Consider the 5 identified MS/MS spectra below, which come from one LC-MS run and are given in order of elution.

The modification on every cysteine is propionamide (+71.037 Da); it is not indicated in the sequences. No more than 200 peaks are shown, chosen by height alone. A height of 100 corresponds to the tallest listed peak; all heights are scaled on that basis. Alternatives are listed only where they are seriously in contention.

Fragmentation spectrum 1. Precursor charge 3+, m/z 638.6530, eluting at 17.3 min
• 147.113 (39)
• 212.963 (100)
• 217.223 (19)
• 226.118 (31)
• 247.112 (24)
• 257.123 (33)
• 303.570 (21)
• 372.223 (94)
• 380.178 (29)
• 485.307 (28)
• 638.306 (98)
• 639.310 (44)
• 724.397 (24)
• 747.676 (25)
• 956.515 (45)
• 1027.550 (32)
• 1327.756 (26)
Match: VM[Oxidation]QQQQQASQQQLPQK (fairly high, 90%)
Molecular formula: C78H132N26O28S
Bonds covered: 6 of 15
Protein match: Splicing factor 3A subunit 1 (SF3A1, A2VDN6)
Species: Bos taurus
Peak labels:
mz,ion
147.11,y1
226.12,int. PQ
247.11,b2
257.12,int. QQ
372.22,y3
485.31,y4
724.40,y6-NH3
956.52,y8
1027.55,y9

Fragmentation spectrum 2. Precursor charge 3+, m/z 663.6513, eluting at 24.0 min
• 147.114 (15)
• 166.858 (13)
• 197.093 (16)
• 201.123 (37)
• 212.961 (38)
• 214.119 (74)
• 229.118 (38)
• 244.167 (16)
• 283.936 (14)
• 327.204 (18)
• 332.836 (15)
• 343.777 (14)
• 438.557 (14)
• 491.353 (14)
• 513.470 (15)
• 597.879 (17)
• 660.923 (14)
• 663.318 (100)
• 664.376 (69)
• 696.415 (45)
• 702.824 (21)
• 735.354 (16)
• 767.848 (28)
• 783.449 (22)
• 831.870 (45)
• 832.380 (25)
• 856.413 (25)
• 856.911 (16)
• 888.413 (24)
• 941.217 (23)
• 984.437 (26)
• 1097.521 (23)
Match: VNLEESSGM[Oxidation]ENSPAGARPK (fairly high, 90%)
Molecular formula: C80H133N25O32S
Bonds covered: 7 of 18
Protein match: Sec1 family domain-containing protein 1 (SCFD1, A0AAA9RXC4)
Species: Bos taurus
Peak labels:
mz,ion
147.11,y1
197.09,b2-NH3
214.12,b2
244.17,y2
327.20,b3
696.42,y7
702.82,y14^2
783.45,y8
831.87,y16^2
856.41,y17-CH4SO^2
856.91,y17-CH4SO^2 isotope
888.41,y17^2

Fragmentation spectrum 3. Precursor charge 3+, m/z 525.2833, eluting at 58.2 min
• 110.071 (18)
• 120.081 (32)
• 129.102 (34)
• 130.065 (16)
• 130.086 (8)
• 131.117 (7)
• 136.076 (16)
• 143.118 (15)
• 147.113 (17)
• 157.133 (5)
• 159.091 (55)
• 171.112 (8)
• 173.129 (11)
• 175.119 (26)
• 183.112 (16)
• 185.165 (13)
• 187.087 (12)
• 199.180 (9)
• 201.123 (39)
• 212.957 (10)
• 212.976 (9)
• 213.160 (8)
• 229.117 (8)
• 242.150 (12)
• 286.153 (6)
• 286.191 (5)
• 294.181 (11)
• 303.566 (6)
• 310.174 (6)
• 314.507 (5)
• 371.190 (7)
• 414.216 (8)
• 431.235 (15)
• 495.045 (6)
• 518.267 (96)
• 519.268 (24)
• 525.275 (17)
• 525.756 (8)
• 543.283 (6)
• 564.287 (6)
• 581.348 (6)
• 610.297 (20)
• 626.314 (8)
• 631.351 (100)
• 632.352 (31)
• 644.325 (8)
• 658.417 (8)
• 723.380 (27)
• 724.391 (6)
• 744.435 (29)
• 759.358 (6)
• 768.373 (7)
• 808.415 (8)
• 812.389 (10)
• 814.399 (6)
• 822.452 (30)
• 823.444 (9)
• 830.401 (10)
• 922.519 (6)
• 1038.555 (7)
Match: LQETATWLLSQQR (high, 99%)
Molecular formula: C69H112N20O22
Bonds covered: 8 of 12
Peak labels:
mz,ion
159.09,imm. W
173.13,int. LS-CO
175.12,y1
183.11,int. LS-H2O
201.12,int. LS
242.15,b2
286.15,y2-NH3
371.19,b3
431.24,y3
518.27,y4
519.27,y4 isotope
626.31,b6-H2O
631.35,y5
632.35,y5 isotope
644.33,b6
744.44,y6
812.39,b7-H2O
830.40,b7
1038.56,b9-H2O

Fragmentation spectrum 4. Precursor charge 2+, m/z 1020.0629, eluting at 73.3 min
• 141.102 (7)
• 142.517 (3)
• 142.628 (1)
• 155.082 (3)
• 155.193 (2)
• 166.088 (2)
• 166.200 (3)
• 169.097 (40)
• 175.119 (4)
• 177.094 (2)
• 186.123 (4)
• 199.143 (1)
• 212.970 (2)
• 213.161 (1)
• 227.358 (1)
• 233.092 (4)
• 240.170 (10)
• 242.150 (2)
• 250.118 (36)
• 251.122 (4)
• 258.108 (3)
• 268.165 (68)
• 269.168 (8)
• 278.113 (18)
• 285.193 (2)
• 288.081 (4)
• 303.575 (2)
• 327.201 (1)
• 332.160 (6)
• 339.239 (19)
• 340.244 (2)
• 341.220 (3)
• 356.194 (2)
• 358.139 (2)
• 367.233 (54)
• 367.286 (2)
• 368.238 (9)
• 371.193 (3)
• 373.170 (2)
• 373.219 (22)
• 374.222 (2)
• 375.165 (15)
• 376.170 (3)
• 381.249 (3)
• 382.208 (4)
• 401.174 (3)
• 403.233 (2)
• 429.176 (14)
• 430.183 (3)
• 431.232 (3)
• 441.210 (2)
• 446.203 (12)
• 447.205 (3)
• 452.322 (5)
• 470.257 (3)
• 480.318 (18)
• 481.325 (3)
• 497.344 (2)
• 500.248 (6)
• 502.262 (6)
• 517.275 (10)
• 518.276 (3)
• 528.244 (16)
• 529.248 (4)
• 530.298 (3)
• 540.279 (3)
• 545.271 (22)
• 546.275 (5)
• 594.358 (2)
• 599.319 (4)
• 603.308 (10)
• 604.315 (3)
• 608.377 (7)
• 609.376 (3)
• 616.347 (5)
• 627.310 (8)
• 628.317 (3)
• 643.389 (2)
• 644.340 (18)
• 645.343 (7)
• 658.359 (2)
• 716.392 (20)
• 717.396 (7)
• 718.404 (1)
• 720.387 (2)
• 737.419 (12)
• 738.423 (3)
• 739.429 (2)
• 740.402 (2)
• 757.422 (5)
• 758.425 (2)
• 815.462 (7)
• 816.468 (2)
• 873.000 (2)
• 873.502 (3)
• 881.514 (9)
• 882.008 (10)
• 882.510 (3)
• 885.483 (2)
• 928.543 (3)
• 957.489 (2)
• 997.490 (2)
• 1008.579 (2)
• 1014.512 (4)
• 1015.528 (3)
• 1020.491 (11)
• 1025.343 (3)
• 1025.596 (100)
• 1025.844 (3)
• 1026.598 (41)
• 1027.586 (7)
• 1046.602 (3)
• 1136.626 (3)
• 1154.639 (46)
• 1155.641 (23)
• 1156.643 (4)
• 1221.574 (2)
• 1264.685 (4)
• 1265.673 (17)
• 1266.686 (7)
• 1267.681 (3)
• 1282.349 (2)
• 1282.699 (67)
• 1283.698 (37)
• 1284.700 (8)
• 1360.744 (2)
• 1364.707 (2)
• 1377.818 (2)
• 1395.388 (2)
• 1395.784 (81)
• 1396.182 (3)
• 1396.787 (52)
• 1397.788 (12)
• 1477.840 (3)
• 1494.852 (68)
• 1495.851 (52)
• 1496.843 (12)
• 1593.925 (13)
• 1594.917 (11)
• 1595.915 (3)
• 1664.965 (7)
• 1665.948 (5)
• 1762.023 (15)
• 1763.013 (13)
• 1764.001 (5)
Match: NYPAVVIQEPLVLTEPTR (high, 99%)
Molecular formula: C93H151N23O28
Bonds covered: 15 of 17
Protein match: Dimethylglycine dehydrogenase (DMGDH, F1MDJ6)
Species: Bos taurus
Peak labels:
mz,ion
141.10,int. PA-CO
169.10,int. PA
175.12,y1
199.14,int. VV
213.16,int. VI
242.15,int. IQ
250.12,a2
251.12,a2 isotope
258.11,int. QE
268.17,int. PAV
269.17,int. PAV isotope
278.11,b2
332.16,int. YPA
341.22,int. VIQ
356.19,y3-NH3
358.14,b3-NH3
367.23,int. PAVV
368.24,int. PAVV isotope
371.19,int. IQE
373.22,y3
374.22,y3 isotope
375.17,b3
376.17,b3 isotope
429.18,b4-NH3
430.18,b4-NH3 isotope
431.23,int. YPAV
446.20,b4
447.21,b4 isotope
480.32,int. PAVVI
481.33,int. PAVVI isotope
502.26,y4
517.28,a5
518.28,a5 isotope
528.24,b5-NH3
529.25,b5-NH3 isotope
545.27,b5
546.28,b5 isotope
603.31,y5
604.32,y5 isotope
608.38,int. PAVVIQ
609.38,int. PAVVIQ isotope
616.35,a6
627.31,b6-NH3
628.32,b6-NH3 isotope
644.34,b6
645.34,b6 isotope
716.39,y6
717.40,y6 isotope
718.40,y6 2nd isotope
740.40,b7-NH3
757.42,b7
758.43,b7 isotope
815.46,y7
816.47,y7 isotope
873.00,y16-NH3^2
873.50,y16-NH3^2 isotope
881.51,y16^2
882.01,y16^2 isotope
882.51,y16^2 2nd isotope
885.48,b8
928.54,y8
997.49,b9-NH3
1008.58,y9-NH3
1025.60,y9
1026.60,y9 isotope
1136.63,y10-H2O
1154.64,y10
1155.64,y10 isotope
1156.64,y10 2nd isotope
1264.69,y11-H2O
1265.67,y11-NH3
1266.69,y11-NH3 isotope
1267.68,y11-NH3 2nd isotope
1282.70,y11
1283.70,y11 isotope
1284.70,y11 2nd isotope
1395.78,y12
1396.79,y12 isotope
1397.79,y12 2nd isotope
1477.84,y13-NH3
1494.85,y13
1495.85,y13 isotope
1496.84,y13 2nd isotope
1593.93,y14
1594.92,y14 isotope
1595.92,y14 2nd isotope
1664.97,y15
1762.02,y16
1763.01,y16 isotope
1764.00,y16 2nd isotope

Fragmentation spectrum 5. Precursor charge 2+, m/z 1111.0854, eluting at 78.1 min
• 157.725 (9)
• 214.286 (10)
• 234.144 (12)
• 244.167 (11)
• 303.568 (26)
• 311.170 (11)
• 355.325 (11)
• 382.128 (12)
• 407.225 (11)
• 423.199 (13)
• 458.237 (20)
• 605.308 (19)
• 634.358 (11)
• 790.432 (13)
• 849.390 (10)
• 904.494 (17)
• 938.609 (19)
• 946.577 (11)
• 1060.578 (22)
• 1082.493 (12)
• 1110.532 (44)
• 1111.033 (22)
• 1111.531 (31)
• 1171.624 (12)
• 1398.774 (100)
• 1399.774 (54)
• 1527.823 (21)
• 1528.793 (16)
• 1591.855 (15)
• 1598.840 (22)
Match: SIAGFFAEPIQGVNGVVQYPK (fairly high, 90%)
Molecular formula: C104H157N25O29
Bonds covered: 9 of 20
Protein match: Alanine--glyoxylate aminotransferase 2, mitochondrial (AGXT2, Q17QF0)
Species: Bos taurus
Peak labels:
mz,ion
244.17,y2
311.17,b4-H2O
407.23,y3
423.20,int. AGFF
458.24,b5-H2O
605.31,b6-H2O
634.36,y5
790.43,y7
904.49,y8
1060.58,y10
1171.62,y11-NH3
1398.77,y13
1399.77,y13 isotope
1527.82,y14
1598.84,y15

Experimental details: Source organism: Bos taurus. The sample: strain: German Holstein; material: kidney cortex and medulla; medium: total mixed ration, 15% crude protein. Enzyme: trypsin. Measurements were performed with Q Exactive HF as the instrument.